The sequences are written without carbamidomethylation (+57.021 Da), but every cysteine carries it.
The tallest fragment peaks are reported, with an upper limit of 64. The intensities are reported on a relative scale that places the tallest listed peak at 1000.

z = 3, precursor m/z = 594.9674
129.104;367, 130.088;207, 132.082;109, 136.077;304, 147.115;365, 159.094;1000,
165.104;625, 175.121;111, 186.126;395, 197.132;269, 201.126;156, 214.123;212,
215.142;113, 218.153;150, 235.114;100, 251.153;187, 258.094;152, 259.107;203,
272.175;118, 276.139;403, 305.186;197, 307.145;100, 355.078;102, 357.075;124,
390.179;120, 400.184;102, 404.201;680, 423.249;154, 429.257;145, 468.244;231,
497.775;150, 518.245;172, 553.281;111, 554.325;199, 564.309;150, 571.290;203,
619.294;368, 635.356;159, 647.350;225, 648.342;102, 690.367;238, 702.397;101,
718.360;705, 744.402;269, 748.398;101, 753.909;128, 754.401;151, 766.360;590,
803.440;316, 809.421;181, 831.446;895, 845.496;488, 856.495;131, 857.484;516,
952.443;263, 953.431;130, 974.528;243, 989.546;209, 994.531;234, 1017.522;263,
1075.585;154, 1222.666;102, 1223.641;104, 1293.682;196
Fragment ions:
| m/z | ion |
|---|---|
| 147.115 | y1 +K |
| 307.145 | y2 +C |
| 404.201 | y3 +P |
| 518.245 | y4 +N |
| 619.294 | y5 +T |
| 766.360 | y6 +F |
| 952.443 | y7 +W |
| 571.290 | b5 |
| 718.360 | b6 +F |
| 831.446 | b7 +L |
| 1017.522 | b8 +W |
| 129.104 | y1-H2O |
| 130.088 | y1-NH3 |
| 553.281 | b5-H2O |
| 690.367 | a6 |
| 159.094 | imm(W) |
Plausible peptides:
* RPETSFLWFTNPCK, firm, 99%
Modified residues: only the fixed ones
Molecular formula: C82H119N21O22S
Calculated mass: 1781.8559 Da
Mass error: +13.7 ppm
Share of listed intensity explained: 41%
Bonds covered: 9 of 13
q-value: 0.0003
Source protein: Myoferlin (MYOF, Q9NZM1)
Cleavage: one end was not made by the enzyme
Residues whose order the peaks leave open: R1-S5

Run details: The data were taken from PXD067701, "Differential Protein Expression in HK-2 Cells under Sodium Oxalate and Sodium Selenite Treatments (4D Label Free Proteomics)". The biological source of the sample is Homo sapiens. Recorded for this sample: strain: HK-2; material: cells; treatment: sodium oxalate. Enzymatic digestion was performed using trypsin. Fragmentation by HCD; spectra measured on Q Exactive.